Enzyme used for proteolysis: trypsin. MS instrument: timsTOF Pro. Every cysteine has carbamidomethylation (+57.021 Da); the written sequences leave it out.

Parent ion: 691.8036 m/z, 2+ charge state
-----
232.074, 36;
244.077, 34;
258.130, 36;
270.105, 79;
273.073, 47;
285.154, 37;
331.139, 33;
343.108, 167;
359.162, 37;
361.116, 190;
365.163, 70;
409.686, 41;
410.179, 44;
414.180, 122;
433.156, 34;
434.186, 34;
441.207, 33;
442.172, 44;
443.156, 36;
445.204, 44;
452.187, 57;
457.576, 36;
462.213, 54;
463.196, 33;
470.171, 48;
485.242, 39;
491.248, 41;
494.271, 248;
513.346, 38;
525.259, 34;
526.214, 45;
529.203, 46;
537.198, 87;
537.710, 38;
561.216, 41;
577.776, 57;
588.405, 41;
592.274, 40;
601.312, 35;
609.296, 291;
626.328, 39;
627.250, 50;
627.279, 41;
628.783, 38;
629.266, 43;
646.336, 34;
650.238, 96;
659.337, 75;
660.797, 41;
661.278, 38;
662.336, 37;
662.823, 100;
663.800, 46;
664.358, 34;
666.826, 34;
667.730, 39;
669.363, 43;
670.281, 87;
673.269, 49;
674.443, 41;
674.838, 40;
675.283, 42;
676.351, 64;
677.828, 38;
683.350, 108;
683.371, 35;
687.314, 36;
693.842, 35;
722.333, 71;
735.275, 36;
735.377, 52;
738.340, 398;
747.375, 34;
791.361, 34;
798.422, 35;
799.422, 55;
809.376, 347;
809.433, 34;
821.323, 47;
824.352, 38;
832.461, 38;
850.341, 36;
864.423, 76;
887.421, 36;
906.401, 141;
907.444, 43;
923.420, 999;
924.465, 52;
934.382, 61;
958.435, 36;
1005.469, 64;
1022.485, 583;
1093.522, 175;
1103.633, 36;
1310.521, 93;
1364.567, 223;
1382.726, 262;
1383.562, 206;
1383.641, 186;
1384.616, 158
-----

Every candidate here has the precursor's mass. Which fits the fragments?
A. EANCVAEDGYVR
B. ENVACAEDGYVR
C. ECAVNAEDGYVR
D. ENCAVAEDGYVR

C (ECAVNAEDGYVR). Match counts for b and y ions: 5 for A, 5 for B, 10 for C and 5 for D.

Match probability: 99%
Annotated peaks:
int CA	232.074
int AVN	285.154
int CAV	331.139
b3-H2O	343.108
b3	361.116
b4-H2O	442.172
y8++	462.213
y4	494.271
y5-NH3	592.274
y5	609.296
b6-H2O	627.250
y11++	627.279
y6	738.340
y7-H2O	791.361
y7	809.376
y8	923.420
y9-NH3	1005.469
y9	1022.485
y10	1093.522